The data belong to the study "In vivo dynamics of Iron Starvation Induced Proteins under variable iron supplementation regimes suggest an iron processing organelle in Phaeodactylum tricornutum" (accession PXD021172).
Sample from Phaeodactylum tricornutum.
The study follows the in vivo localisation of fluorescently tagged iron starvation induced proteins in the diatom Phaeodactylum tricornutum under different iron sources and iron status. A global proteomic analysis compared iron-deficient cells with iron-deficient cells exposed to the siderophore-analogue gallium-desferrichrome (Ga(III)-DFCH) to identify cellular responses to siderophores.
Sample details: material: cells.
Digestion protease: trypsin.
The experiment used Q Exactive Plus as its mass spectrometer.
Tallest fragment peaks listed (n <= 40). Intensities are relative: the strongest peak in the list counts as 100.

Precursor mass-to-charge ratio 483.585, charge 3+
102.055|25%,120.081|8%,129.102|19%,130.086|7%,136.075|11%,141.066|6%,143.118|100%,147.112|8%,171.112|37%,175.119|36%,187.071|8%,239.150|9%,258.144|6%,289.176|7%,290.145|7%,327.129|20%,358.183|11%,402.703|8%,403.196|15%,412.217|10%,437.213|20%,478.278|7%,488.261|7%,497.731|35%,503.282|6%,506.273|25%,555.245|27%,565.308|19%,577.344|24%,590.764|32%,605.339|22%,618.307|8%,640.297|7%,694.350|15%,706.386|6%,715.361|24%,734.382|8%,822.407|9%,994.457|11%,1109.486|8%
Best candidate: VRYSVEPDNIEK
Match confidence: 99%
Theoretical neutral mass: 1447.7307 Da
Bonds covered: 6 of 11
Protein match: Uncharacterized protein (PTTT1_LOCUS14919, A0A8J9T9T7)
Residues: 2-13
Organism: Phaeodactylum tricornutum
Residues whose order the peaks leave open: V1-S4, N9-E11
Matched peaks: 102.055 = imm E, 120.081 = b2-NH3(2+), 129.102 = y1-H2O, 130.086 = y1-NH3, 136.075 = imm Y, 147.112 = y1, 239.150 = b2-NH3, 258.144 = y2-H2O, 327.129 = int(PDN), 358.183 = y6(2+), 478.278 = a4, 488.261 = b4-H2O, 503.282 = y4, 506.273 = b4, 577.344 = a5, 605.339 = b5, 618.307 = y5, 706.386 = a6, 715.361 = y6, 734.382 = b6